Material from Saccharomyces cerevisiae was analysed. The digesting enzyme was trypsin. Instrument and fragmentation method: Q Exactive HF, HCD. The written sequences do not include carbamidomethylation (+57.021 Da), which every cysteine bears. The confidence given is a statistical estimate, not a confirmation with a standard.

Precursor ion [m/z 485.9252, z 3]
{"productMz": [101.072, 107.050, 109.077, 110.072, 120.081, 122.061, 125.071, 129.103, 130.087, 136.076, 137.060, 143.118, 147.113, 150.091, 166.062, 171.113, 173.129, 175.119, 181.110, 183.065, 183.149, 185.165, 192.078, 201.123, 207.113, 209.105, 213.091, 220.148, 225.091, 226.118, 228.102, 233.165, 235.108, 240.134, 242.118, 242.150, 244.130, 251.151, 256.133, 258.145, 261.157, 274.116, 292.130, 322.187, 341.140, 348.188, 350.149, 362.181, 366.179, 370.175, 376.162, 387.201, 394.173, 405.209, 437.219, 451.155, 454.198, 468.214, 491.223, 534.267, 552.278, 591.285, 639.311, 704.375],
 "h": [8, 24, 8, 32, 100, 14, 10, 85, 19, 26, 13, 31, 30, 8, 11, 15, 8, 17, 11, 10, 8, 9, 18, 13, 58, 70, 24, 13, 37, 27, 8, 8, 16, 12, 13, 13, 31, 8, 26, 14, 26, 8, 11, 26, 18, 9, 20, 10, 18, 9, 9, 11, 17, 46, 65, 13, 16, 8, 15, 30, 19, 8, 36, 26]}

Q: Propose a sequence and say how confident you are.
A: AHIDPLGISFGSNK
Match confidence: near certain

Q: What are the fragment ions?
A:
  147.113 y1
  261.157 y2
  348.188 y3
  405.209 y4
  552.278 y5
  639.311 y6
  209.105 b2
  322.187 b3
  437.219 b4
  534.267 b5
  704.375 b7
  129.103 y1-H2O
  130.087 y1-NH3
  244.130 y2-NH3
  387.201 y4-H2O
  181.110 a2
  143.118 LG-CO internal
  171.113 LG internal
  173.129 IS-CO internal
  201.123 IS internal
  207.113 SF-CO internal
  235.108 SF internal
  240.134 GIS-H2O internal
  251.151 HI internal
  258.145 GIS internal
  274.116 SFG-H2O internal
  292.130 SFG internal
  366.179 HID internal
  110.072 immonium H
  120.081 immonium F

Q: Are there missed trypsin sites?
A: No missed cleavages.